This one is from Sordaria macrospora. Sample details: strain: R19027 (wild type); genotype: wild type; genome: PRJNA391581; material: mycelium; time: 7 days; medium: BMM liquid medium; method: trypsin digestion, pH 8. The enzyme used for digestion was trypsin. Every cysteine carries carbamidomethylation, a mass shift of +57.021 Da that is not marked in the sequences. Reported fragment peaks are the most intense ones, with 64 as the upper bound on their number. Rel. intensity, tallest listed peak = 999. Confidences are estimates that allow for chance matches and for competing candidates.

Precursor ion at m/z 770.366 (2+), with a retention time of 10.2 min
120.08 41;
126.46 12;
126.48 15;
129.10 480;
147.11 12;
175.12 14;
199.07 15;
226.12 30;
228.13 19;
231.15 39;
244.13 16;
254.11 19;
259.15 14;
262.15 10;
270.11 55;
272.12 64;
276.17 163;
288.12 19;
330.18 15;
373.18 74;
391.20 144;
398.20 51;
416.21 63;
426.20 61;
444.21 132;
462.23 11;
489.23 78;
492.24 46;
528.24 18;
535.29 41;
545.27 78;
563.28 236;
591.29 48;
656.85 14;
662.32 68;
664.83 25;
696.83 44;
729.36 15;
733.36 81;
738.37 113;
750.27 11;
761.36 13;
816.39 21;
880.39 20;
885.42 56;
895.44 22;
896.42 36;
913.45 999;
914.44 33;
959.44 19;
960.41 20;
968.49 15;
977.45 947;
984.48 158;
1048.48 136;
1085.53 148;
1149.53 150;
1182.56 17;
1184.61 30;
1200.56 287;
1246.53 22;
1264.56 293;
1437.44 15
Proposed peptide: FKDTAPM(+15.99)AANTNSR, probability 99%
Mods: oxidation on M7; Formula: C63H102N20O23S; Monoisotopic mass: 1538.7147 Da; Intensity explained: 77%; Cleavages seen: 11 of 13; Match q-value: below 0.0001; Source protein: Uncharacterized protein (SMACR_08461, A0A8S8ZEN4); Location: 489-502; Protein's organism: Sordaria macrospora
Explained peaks: {"120.08": "imm F", "175.12": "y1", "244.13": "internal KD", "259.15": "b2-NH3", "262.15": "y2", "270.11": "internal DTA-H2O", "276.17": "b2", "288.12": "internal DTA", "391.20": "b3", "416.21": "internal KDTA", "489.23": "y9²⁺", "492.24": "b4", "535.29": "a5", "545.27": "b5-H2O", "563.28": "b5", "591.29": "y5", "662.32": "y6", "664.83": "y13-CH4SO²⁺", "696.83": "y13²⁺", "733.36": "y7", "738.37": "p-CH4SO²⁺", "761.36": "p-H2O²⁺", "816.39": "y8-CH4SO", "880.39": "y8", "913.45": "y9-CH4SO", "959.44": "y9-H2O", "960.41": "y9-NH3", "977.45": "y9", "984.48": "y10-CH4SO", "1048.48": "y10", "1085.53": "y11-CH4SO", "1149.53": "y11", "1200.56": "y12-CH4SO", "1264.56": "y12"}